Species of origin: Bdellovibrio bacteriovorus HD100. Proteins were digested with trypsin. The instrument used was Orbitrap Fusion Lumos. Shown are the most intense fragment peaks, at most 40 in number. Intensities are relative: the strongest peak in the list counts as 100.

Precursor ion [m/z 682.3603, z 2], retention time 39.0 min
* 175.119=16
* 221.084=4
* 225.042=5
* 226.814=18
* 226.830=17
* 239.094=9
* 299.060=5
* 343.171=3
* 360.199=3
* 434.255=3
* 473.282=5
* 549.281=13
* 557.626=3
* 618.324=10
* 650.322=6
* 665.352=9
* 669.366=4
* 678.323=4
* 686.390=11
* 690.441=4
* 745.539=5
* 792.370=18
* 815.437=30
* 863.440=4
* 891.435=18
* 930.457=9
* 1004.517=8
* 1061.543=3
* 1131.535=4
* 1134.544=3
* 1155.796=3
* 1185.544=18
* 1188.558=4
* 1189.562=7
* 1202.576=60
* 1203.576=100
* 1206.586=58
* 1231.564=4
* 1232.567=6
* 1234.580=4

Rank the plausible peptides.
- [+304.2071]-EDENVIGQR (99%)

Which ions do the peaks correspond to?
y7 815.437
b5 891.435
b4 792.370
y1 175.119
b2 549.281
y6 686.390
y8 930.457
b6 1004.517
a3 650.322
y4 473.282
a5 863.440
b3 678.323
y6-NH3 669.366
y3-NH3 343.171
b7 1061.543
b1 434.255
y3 360.199

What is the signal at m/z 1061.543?
The m/z 1061.543 peak is b7, meaning the first 7 residues (EDENVIG), charge 1+.

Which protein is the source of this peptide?
OmpA-like domain-containing protein (B9G79_16470, A0A1Z3NC55), residues 29 to 37.

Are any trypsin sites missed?
Missed sites: 0.

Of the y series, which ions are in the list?
y1, y3, y4, y6, y7 and y8.